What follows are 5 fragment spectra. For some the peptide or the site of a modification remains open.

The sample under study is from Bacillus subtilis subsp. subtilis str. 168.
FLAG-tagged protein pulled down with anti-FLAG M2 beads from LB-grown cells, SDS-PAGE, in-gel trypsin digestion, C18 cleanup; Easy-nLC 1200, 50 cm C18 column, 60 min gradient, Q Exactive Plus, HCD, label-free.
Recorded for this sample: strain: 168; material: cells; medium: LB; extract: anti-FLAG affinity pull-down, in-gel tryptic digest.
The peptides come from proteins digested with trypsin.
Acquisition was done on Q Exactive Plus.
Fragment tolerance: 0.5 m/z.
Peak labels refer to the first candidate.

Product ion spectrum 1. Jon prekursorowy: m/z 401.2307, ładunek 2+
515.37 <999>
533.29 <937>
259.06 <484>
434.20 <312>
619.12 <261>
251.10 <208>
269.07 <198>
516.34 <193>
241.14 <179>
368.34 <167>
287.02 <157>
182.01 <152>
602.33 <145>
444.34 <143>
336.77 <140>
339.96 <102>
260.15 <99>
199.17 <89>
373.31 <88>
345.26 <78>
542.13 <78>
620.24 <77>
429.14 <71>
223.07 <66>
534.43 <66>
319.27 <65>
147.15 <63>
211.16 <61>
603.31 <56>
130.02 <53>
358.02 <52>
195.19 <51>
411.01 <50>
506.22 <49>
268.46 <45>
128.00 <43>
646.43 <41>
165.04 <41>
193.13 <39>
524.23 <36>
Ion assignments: 128.00: a1; 130.02: y1-NH3; 147.15: y1; 259.06: a2; 269.07: b2-H2O; 287.02: b2; 339.96: b3-H2O; 358.02: b3; 373.31: y3; 411.01: b4-H2O; 429.14: b4; 444.34: y4; 515.37: y5; 516.34: y5 isotope; 524.23: b5-H2O; 542.13: b5; 646.43: y6
Best hit: (+26)-EMAAILK - likely

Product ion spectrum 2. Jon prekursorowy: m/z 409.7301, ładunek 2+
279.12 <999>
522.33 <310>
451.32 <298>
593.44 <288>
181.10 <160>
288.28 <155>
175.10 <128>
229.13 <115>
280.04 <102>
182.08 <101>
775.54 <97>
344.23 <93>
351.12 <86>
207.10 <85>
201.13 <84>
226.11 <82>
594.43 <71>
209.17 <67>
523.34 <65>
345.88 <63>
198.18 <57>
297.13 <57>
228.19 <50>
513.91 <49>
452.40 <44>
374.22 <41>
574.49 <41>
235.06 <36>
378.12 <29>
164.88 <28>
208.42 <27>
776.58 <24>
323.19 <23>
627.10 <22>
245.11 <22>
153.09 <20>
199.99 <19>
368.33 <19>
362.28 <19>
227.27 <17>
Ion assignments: 175.10: y1; 198.18: a2; 209.17: b2-NH3; 226.11: b2; 279.12: b3-H2O; 288.28: y2; 351.12: b4-NH3; 368.33: b4; 451.32: y3; 452.40: y3 isotope; 522.33: y4; 523.34: y4 isotope; 593.44: y5; 594.43: y5 isotope
Best hit: (+26)-QAAAYIR - toss-up

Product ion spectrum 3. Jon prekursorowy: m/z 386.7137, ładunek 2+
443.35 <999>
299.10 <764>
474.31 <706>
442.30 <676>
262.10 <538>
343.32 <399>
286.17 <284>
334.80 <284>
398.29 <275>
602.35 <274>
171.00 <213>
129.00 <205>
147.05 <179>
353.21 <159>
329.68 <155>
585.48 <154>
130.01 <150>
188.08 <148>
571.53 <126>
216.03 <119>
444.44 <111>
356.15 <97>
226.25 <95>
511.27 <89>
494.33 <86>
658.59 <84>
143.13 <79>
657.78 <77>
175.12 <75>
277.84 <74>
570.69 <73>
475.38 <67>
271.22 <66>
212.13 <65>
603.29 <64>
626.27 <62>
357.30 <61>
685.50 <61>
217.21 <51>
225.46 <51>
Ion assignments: nothing assigned
Best hit: unidentified

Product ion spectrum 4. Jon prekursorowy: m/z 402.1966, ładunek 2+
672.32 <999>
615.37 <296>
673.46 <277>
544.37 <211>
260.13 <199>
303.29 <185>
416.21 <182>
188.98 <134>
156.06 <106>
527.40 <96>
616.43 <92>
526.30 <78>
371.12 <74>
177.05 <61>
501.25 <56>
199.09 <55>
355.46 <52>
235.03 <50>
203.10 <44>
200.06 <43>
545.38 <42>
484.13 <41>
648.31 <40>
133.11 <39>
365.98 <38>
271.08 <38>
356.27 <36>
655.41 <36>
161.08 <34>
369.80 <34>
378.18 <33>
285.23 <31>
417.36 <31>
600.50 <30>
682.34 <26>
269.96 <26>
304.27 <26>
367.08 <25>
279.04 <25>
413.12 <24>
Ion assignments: 156.06: y1; 161.08: a2; 188.98: b2; 260.13: b3; 303.29: y2; 371.12: b4-NH3; 416.21: y3; 417.36: y3 isotope; 484.13: b5-NH3; 501.25: b5; 526.30: y4-H2O; 544.37: y4; 545.38: y4 isotope; 615.37: y5; 616.43: y5 isotope; 648.31: b6; 655.41: y6-NH3; 672.32: y6; 673.46: y6 isotope
Best hit: MGAQIFH - near certain
Formula: C36H54N10O9S
Monoisotopic mass: 802.3796 Da
Error: -1.2 ppm
Cleavages seen: 6 of 6
Source protein: Enolase (eno, P37869)
Organism: Bacillus subtilis
Cleavage: one end was not made by the enzyme

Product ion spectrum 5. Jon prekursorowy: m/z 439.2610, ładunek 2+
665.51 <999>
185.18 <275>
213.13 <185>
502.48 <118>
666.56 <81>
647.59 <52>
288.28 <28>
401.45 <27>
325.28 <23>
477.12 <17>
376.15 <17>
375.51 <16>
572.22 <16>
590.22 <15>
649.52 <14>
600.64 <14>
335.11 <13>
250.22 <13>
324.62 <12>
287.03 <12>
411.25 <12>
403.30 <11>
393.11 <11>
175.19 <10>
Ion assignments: 185.18: a2; 213.13: b2; 288.28: y2; 401.45: y3; 502.48: y4; 647.59: y5-H2O; 665.51: y5; 666.56: y5 isotope
Best hit: (+26)-SVYTILR - likely